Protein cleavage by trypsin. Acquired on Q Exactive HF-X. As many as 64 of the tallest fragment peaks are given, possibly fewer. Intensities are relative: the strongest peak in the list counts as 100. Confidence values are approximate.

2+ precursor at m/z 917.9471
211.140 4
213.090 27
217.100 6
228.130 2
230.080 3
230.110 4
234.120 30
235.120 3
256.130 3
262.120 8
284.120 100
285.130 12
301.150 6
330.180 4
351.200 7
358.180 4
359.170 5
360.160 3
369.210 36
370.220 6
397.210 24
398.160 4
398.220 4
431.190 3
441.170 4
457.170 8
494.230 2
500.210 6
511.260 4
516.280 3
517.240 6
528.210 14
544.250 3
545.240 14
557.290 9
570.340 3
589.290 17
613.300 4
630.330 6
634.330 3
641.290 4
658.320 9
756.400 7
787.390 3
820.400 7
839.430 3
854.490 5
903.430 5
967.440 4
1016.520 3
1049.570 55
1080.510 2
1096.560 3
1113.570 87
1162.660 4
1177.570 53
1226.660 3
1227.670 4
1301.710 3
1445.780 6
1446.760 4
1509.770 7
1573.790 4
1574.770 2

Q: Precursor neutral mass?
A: Neutral mass = 2 × (m/z − 1.00728) = 1833.880 Da.

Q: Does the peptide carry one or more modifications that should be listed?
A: Yes; oxidation on M9 and oxidation on M15.

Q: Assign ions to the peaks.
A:
- y5, 634.330
- y7, 820.400
- y8, 967.440
- y9, 1080.510
- y10, 1177.570
- y10^2, 589.290
- y14, 1573.790
- y14^2, 787.390
- b2, 262.120
- b3, 359.170
- b5, 545.240
- b6, 658.320
- y5-64, 570.340
- y7-64, 756.400
- y9-64, 1016.520
- y10-64, 1113.570
- y10-64^2, 557.290
- y11-64, 1226.660
- y14-64, 1509.770
- b4-17, 457.170
- b5-17, 528.210
- b6-17, 641.290
- a2, 234.120
- a5, 517.240
- a6, 630.330
- internal-PLM[Oxidation], 358.180
- internal-PDAI, 397.210
- internal-FPDA, 431.190
- y11-64 iso1, 1227.670

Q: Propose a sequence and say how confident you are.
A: NFPDAIPLM[Oxidation]GEQALM[Oxidation]R
Estimated confidence: 99%

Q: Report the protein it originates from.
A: Kynurenine 3-monooxygenase (Kmo, O88867), residues 260 to 275.

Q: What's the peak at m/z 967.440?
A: That peak, m/z 967.440, is y8: the last 8 residues (MGEQALMR), charge 1+.

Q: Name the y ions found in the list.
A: y5, y7, y8, y9, y10 and y14.

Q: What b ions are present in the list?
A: b2, b3, b5 and b6.